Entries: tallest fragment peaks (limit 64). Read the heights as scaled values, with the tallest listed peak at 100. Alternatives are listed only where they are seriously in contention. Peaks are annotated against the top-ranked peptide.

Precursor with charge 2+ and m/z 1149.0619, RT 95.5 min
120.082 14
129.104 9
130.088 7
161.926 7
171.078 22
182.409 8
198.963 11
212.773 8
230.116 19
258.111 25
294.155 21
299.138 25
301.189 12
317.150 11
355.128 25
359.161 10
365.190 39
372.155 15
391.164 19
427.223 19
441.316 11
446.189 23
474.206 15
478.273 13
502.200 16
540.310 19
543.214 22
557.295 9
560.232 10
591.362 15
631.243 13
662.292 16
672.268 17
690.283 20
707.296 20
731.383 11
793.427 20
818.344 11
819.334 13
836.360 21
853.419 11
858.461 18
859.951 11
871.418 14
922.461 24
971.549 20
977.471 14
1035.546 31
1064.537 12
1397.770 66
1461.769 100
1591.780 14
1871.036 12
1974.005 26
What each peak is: 120.08 immonium F | 129.10 y(1)-H2O | 130.09 y(1)-NH3 | 171.08 b(2)-H2O | 230.12 internal TQ | 258.11 internal QE | 294.16 y(2) | 299.14 b(3)-H2O | 301.19 y(3)-CH4SO | 317.15 b(3) | 359.16 internal TQE | 365.19 y(3) | 372.16 internal QEN | 391.16 internal ENF | 427.22 internal PTEV | 446.19 b(4) | 478.27 y(4) | 540.31 internal PTEVI | 543.21 b(5)-NH3 | 560.23 b(5) | 591.36 y(5) | 690.28 b(6)-NH3 | 707.30 b(6) | 731.38 y(13)++ | 793.43 y(7) | 818.34 b(7)-H2O | 819.33 b(7)-NH3 | 836.36 b(7) | 858.46 y(8)-CH4SO | 922.46 y(8) | 971.55 y(9)-CH4SO | 1035.55 y(9) | 1397.77 y(13)-CH4SO | 1461.77 y(13)
Peptide call: STQENFEPTEVIESDLLAM(ox)K
Assignment confidence: confident, 99%
Formula: C98H157N23O38S
Calculated mass: 2296.0781 Da
Bond coverage: 12 of 19
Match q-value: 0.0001
Neutral mass: 2296.109 Da

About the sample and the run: The protein sample was treated with trypsin for digestion. Spectra from Orbitrap Fusion, fragmentation method HCD.